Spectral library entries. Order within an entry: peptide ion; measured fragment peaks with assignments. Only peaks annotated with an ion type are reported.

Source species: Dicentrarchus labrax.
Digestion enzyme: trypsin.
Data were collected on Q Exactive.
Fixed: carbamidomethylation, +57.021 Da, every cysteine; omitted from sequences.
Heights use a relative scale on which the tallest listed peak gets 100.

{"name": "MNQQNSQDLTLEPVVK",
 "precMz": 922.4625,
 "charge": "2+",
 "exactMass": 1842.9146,
 "ms2": {"129.1024": [14.8, "y1-18"],"130.0862": [8.6, "y1-17"],"147.1127": [15.4, "y1"],"169.1336": [8.0, "PV-28 internal"],"197.1286": [14.8, "PV internal"],"243.1081": [6.7, "NQ internal"],"246.0906": [18.0, "b2"],"246.1816": [26.3, "y2"],"257.1245": [12.0, "QQ internal"],"296.1964": [12.6, "PVV internal"],"357.1220": [11.5, "b3-17"],"371.1687": [5.5, "NQQ internal"],"374.1486": [15.8, "b3"],"442.3026": [100.0, "y4"],"502.2083": [5.6, "b4"],"553.3312": [10.4, "y5-18"],"571.3448": [16.2, "y5"],"684.4311": [13.4, "y6"],"785.4742": [10.8, "y7"],"791.4162": [5.8, "y14-17^2+"],"898.5587": [7.9, "y8"],"1013.5890": [15.2, "y9"],"1141.6388": [9.1, "y10"],"1228.6714": [9.3, "y11"],"1342.7272": [13.6, "y12"]}}
Confidence in the match: very high, 99%

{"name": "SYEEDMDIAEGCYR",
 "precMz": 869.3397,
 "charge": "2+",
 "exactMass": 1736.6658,
 "ms2": {"136.0756": [39.5, "Y immonium"],"175.1190": [21.5, "y1"],"223.1071": [100.0, "a2"],"251.1025": [39.5, "b2"],"537.1836": [18.7, "YEED internal"],"555.2336": [39.8, "y4"],"684.2750": [25.0, "y5"],"755.3133": [64.9, "y6"],"983.4258": [52.2, "y8"],"1114.4626": [28.1, "y9"],"1229.4852": [33.7, "y10"]}}
Confidence in the match: very high, 99%

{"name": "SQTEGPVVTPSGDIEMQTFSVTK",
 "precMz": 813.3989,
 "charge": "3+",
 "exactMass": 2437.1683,
 "ms2": {"169.1336": [29.9, "PV-28 internal"],"185.0923": [27.0, "PS internal"],"197.1284": [22.2, "PV internal"],"199.1076": [14.5, "TP internal"],"201.1234": [23.8, "VT internal"],"216.0979": [57.8, "b2"],"248.1605": [64.8, "y2"],"254.1498": [21.9, "GPV internal"],"260.0878": [13.1, "SGD internal"],"299.1346": [21.6, "b3-18"],"317.1451": [21.3, "b3"],"347.2289": [15.3, "y3"],"357.1401": [100.0, "PSGD internal"],"434.2610": [67.7, "y4"],"470.2249": [19.5, "PSGDI internal"],"485.1992": [18.9, "b5-18"],"581.3287": [34.1, "y5"],"583.3048": [17.8, "y10-18^2+"],"599.2664": [29.3, "PSGDIE internal"],"681.3215": [25.5, "b7-18"],"682.3765": [71.6, "y6"],"699.3314": [24.9, "b7"],"770.3672": [32.2, "y14^2+"],"780.3895": [31.2, "b8-18"],"793.4124": [20.7, "y7-17"],"798.3995": [30.1, "b8"],"810.4376": [40.5, "y7"],"820.8926": [16.0, "y15^2+"],"881.4355": [18.1, "b9-18"],"899.4510": [17.6, "b9"],"941.4762": [63.0, "y8"],"1052.5094": [13.5, "y9-18"],"1070.5179": [99.7, "y9"],"1183.6060": [33.4, "y10"],"1298.6288": [14.5, "y11"],"1355.6516": [33.3, "y12"],"1442.6783": [37.6, "y13"],"1539.7322": [43.2, "y14"]}}
Confidence in the match: very high, 99%